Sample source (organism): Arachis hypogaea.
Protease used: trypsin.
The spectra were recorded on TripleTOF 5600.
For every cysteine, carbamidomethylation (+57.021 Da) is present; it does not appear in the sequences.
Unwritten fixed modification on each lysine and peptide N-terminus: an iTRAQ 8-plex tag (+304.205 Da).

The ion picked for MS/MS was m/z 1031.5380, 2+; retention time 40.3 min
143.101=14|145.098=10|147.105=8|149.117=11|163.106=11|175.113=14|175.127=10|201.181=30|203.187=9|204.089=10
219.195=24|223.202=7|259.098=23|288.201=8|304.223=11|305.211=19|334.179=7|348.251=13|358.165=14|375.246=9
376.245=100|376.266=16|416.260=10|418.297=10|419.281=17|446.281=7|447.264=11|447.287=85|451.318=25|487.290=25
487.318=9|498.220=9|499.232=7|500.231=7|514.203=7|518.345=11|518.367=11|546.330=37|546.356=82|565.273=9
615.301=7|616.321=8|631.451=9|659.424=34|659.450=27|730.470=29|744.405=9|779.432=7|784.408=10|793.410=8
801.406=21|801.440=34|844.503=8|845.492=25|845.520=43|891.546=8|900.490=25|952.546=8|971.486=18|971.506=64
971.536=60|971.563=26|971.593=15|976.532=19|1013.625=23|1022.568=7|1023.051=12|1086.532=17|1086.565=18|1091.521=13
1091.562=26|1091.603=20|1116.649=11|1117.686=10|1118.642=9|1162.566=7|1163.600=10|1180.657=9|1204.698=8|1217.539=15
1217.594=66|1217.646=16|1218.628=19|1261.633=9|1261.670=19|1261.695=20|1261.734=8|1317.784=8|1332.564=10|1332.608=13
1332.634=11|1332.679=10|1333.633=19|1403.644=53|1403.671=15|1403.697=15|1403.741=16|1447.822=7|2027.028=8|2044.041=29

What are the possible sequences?
AAVLADMDAVGQEAQLR - secure, 99%

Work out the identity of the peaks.
175.113 → y1+
288.201 → y2+
305.211 → tag ion
348.251 → a1+
376.245 → b1+
416.260 → y3+
419.281 → a2+
447.287 → b2+
487.290 → y4+
518.367 → a3+
546.356 → b3+
616.321 → y5+
659.450 → b4+
730.470 → b5+
744.405 → y6+
784.408 → y7-NH3+
801.406 → y7+
845.492 → b6+
900.490 → y8+
971.536 → y9+
976.532 → b7+
1022.568 → precursor-H2O++
1023.051 → precursor-NH3++
1086.565 → y10+
1091.562 → b8+
1162.566 → b9+
1217.594 → y11+
1261.670 → b10+
1332.634 → y12+
1403.671 → y13+

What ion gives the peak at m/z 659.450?
mz=659.450; ion=b4+; description=the first 4 residues (AAVL), charge 1+

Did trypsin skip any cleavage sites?
There are none.